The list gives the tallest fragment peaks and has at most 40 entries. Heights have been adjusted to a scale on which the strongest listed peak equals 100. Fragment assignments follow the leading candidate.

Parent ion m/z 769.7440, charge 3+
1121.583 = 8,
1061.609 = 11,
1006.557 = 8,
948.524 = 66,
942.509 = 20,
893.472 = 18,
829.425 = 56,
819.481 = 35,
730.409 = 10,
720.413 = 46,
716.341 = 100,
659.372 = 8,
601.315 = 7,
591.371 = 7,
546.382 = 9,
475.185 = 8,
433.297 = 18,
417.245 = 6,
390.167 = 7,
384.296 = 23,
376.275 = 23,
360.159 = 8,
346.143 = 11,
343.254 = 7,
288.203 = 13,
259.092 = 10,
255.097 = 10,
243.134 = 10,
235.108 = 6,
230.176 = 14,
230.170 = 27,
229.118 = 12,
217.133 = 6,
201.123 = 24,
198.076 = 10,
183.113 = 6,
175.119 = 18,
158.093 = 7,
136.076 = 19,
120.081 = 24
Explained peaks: {"y1 +R": 175.119, "y2 +L": 288.203, "y3 +E": 417.245, "y5 +IE": 659.372, "y6 +A": 730.409, "y7 +Y": 893.472, "y8 +I": 1006.557, "y9 +D": 1121.583, "b5": 601.315, "b6 +D": 716.341, "b7 +L": 829.425, "b8 +I": 942.509, "y1-NH3": 158.093, "internal DL-CO": 201.123, "internal DL": 229.118, "internal YA": 235.108, "internal IE": 243.134, "internal EE": 259.092, "internal MLD": 360.159, "immonium Y": 136.076, "tag ion": 230.170}
Possible sequences:
#1 (+229.16)-GAGGEDLIMLDIYAIEELR - confident, 99%
Modifications: a TMT 6/10/11-plex tag on the N-terminus | Theoretical neutral mass: 2306.2031 Da | Mass error: +3.1 ppm | Bonds covered: 12 of 18 | Protein match: Alanine--tRNA ligase, cytoplasmic (AARS1, P49588) | Organism: Homo sapiens | Observed mass: 2306.210 Da

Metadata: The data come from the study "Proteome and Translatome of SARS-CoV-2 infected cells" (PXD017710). Taxonomy: Homo sapiens. Conditions of this sample: run type: fraction series; material: cells; fraction: 3. The digesting enzyme was trypsin. The peptide ions were fragmented by HCD; the mass spectrometer was Q Exactive HF.